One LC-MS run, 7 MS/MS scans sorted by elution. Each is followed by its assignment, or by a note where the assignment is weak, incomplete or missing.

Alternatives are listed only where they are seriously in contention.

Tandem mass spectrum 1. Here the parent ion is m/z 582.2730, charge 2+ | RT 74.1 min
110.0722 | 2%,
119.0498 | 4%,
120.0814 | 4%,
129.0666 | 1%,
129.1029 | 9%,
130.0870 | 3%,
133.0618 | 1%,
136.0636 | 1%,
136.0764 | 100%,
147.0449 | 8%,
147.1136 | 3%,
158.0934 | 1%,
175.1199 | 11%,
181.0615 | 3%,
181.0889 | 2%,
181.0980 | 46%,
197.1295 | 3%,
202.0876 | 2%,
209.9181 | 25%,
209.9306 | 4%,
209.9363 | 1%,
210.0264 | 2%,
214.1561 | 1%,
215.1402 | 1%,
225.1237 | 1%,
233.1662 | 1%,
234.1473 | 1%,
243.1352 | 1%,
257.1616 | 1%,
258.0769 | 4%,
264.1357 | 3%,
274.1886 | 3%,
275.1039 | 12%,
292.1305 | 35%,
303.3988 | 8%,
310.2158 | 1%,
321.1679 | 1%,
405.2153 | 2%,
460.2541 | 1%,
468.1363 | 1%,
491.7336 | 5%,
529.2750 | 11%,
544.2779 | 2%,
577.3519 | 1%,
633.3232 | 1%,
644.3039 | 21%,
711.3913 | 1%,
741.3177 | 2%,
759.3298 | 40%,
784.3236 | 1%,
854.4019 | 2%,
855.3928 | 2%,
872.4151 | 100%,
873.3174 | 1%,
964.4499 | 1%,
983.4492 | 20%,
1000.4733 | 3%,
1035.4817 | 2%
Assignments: 175.1199 y1 | 274.1886 y2 | 529.2750 y5 | 644.3039 y6 | 759.3298 y7 | 872.4151 y8 | 1000.4733 y9 | 292.1305 b2 | 405.2153 b3 | 158.0934 y1-NH3 | 257.1616 y2-NH3 | 741.3177 y7-H2O | 854.4019 y8-H2O | 855.3928 y8-NH3 | 983.4492 y9-NH3 | 491.7336 y9-H2O++ | 275.1039 b2-NH3 | 264.1357 a2 | 136.0764 Imm-Y
Potential peptides:
- YQLDDD[Dehydrated]ASVR (leaning, 70%)
- YQLDDDAS[Dehydrated]VR (doubtful, 15%)

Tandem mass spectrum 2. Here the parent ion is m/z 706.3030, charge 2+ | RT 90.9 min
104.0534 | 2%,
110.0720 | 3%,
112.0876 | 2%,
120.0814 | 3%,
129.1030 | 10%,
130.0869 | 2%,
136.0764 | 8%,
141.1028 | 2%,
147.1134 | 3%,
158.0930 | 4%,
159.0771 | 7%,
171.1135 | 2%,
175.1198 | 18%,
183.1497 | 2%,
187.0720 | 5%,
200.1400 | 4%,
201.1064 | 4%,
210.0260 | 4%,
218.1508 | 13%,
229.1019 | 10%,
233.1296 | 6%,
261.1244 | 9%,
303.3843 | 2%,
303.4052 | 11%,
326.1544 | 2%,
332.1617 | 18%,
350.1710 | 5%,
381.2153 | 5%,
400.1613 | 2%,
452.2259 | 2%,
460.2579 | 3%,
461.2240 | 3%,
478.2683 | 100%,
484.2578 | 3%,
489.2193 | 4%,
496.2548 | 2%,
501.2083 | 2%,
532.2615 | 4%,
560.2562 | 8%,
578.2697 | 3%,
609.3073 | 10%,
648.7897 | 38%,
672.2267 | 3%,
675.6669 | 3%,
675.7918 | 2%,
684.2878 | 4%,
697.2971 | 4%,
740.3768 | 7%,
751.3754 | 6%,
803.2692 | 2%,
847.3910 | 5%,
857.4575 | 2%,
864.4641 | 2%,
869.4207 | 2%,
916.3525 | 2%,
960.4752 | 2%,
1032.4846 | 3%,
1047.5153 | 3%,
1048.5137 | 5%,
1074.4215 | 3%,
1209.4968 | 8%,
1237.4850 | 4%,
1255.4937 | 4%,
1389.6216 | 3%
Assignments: none made
Potential peptides: no confident match

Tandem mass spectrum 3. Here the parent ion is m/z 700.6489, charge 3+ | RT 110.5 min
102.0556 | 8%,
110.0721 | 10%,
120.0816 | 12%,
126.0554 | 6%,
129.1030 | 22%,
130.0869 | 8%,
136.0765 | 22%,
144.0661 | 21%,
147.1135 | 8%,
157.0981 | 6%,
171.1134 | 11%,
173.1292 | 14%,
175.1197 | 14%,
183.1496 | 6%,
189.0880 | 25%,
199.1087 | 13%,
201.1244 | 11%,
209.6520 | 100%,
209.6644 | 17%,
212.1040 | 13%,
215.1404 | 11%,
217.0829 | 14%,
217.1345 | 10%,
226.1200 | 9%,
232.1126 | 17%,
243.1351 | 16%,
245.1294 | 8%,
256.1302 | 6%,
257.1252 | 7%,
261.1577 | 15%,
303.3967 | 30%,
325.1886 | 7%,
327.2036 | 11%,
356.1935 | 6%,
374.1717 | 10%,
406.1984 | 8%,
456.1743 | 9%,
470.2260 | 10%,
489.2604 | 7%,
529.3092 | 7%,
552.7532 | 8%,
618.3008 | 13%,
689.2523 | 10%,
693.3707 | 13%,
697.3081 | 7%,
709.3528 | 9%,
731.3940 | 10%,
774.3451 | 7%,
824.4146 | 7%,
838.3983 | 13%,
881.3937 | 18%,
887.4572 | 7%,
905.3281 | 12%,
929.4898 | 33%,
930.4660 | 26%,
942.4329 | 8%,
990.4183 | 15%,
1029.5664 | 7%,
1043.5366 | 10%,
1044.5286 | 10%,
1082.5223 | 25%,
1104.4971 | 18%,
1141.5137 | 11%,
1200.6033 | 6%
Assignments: 147.1135 y1 | 261.1577 y2 | 709.3528 y6 | 838.3983 y7 | 1082.5223 y9 | 942.4329 y16++ | 217.0829 b2 | 905.3281 b8 | 129.1030 y1-H2O | 130.0869 y1-NH3 | 189.0880 a2 | 102.0556 Imm-E | 120.0816 Imm-F
Potential peptides:
- DTPEDNPNIPFEFTAENK with a sodium ion in place of a proton (+21.982 Da); the site is not settled (tentative, 40%)

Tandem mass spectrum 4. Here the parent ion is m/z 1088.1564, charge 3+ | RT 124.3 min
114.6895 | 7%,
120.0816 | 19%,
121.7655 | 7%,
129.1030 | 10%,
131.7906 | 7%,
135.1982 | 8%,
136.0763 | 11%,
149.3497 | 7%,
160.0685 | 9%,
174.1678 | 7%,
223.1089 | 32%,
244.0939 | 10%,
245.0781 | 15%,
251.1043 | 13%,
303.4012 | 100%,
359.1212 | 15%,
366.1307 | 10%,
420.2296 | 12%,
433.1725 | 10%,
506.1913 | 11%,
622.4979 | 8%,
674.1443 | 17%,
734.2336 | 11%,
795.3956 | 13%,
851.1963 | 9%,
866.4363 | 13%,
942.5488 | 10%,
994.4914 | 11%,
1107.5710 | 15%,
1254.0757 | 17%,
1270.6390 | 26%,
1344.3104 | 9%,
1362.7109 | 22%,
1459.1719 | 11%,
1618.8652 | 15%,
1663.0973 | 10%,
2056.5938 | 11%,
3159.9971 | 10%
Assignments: 420.2296 y4 | 795.3956 y7 | 866.4363 y8 | 994.4914 y9 | 1107.5710 y10 | 1270.6390 y11 | 251.1043 b2 | 366.1307 b3 | 129.1030 y1-H2O | 223.1089 a2 | 359.1212 DEN internal | 506.1913 DENF internal | 120.0816 Imm-F | 136.0763 Imm-Y
Potential peptides:
- SYDENFSSDDFGAEAQDIYIQAHTHMAAK via the M+1 peak (leaning, 75%)
- SYDENFSSDDFGAEAQ[Deamidated]DIYIQAHTHMAAK (doubtful, 10%)

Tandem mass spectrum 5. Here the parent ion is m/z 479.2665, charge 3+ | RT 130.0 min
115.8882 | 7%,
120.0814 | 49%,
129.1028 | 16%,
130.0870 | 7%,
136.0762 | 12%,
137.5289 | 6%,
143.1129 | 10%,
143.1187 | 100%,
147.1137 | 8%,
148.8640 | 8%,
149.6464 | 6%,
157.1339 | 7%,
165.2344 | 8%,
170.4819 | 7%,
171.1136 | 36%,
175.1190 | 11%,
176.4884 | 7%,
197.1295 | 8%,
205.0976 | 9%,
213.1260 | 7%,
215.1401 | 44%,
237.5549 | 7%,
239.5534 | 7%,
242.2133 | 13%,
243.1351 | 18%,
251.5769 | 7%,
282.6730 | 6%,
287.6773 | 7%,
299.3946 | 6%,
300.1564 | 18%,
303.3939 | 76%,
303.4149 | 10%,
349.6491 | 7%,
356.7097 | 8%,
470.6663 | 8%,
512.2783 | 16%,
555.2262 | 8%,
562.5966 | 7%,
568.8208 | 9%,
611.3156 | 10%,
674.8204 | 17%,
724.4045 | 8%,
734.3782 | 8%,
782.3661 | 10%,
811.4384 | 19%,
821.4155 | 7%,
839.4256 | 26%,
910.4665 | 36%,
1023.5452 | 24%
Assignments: 147.1137 y1 | 839.4256 y7 | 910.4665 y8 | 1023.5452 y9 | 512.2783 y9++ | 568.8208 y10++ | 171.1136 b2 | 300.1564 b3 | 734.3782 b7 | 129.1028 y1-H2O | 130.0870 y1-NH3 | 821.4155 y7-H2O | 143.1187 a2
Potential peptides:
- AVEILADIIQNSK and a sodium ion in place of a proton (+21.982 Da), position not fixed by the fragments (fairly confident, 90%)

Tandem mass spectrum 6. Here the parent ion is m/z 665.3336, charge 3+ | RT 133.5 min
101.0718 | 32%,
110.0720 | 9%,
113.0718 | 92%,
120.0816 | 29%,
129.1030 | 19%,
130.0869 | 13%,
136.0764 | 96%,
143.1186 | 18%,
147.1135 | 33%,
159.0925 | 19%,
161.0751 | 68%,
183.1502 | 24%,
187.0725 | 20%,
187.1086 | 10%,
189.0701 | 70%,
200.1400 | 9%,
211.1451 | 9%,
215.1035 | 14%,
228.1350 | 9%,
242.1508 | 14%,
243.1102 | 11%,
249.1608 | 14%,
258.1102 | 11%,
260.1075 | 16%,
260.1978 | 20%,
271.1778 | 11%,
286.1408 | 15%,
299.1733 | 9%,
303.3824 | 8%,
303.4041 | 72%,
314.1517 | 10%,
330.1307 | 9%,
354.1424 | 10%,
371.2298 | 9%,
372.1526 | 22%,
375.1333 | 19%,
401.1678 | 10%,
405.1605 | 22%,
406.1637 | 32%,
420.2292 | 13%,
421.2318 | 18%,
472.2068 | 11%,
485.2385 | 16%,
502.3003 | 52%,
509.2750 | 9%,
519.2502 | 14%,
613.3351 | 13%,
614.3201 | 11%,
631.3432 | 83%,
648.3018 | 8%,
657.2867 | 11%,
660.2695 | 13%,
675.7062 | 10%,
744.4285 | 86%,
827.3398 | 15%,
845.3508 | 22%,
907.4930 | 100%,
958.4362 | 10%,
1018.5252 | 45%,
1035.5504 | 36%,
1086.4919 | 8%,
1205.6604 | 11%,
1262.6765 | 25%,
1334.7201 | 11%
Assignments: 147.1135 y1 | 260.1978 y2 | 502.3003 y4 | 631.3432 y5 | 744.4285 y6 | 907.4930 y7 | 1035.5504 y8 | 1205.6604 y10 | 1262.6765 y11 | 189.0701 b2 | 260.1075 b3 | 375.1333 b4 | 660.2695 b7 | 845.3508 b10 | 958.4362 b11 | 1086.4919 b12 | 129.1030 y1-H2O | 130.0869 y1-NH3 | 371.2298 y3-NH3 | 613.3351 y5-H2O | 614.3201 y5-NH3 | 1018.5252 y8-NH3 | 509.2750 y8-H2O++ | 827.3398 b10-H2O | 161.0751 a2 | 187.0725 AD internal | 187.1086 DV-CO internal | 215.1035 DV internal | 228.1350 GGI internal | 242.1508 IQ internal | 243.1102 NQ internal | 258.1102 DAA internal | 286.1408 ADV internal | 299.1733 GIQ internal | 330.1307 DVD internal | 354.1424 ENQ-H2O internal | 372.1526 ENQ internal | 401.1678 ADVD internal | 485.2385 LENQ internal | 101.0718 Imm-Q | 136.0764 Imm-Y
Potential peptides:
- GMADVDAAGGIQYLENQLK via the M+1 peak (confident, 99%)
Molecular formula: C85H137N23O30S
Intensity explained: 70%

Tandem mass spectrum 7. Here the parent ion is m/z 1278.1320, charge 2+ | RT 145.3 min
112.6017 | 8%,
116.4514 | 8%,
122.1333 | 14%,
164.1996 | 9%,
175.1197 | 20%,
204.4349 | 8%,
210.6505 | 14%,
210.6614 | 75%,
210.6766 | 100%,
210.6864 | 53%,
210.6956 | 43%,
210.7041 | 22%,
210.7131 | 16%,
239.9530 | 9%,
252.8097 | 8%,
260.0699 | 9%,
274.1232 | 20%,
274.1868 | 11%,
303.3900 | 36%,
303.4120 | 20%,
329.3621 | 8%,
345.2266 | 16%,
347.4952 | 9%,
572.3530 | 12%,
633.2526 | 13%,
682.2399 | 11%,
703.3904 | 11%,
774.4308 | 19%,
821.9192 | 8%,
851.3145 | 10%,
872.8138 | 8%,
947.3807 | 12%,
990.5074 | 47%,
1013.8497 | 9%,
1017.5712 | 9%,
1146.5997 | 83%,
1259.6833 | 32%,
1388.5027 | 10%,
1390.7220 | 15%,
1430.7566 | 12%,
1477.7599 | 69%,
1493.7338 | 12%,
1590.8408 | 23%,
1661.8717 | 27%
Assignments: 175.1197 y1 | 274.1868 y2 | 345.2266 y3 | 572.3530 y5 | 703.3904 y6 | 774.4308 y7 | 990.5074 y9 | 1146.5997 y11 | 1259.6833 y12 | 1390.7220 y13 | 1477.7599 y14 | 1590.8408 y15 | 1661.8717 y16 | 274.1232 b2 | 633.2526 b5 | 947.3807 b8-NH3
Potential peptides:
- LC[Carbamidomethyl]NNMM[Oxidation]LAISMIGVSEAMNLAVR via the M+1 peak (fairly confident, 95%)
Molecular formula: C105H184N30O33S5
Intensity explained: 44%

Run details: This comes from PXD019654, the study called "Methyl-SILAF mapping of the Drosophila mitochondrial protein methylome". Biological source: Drosophila melanogaster. Digestion was done with trypsin. Fragmentation: HCD.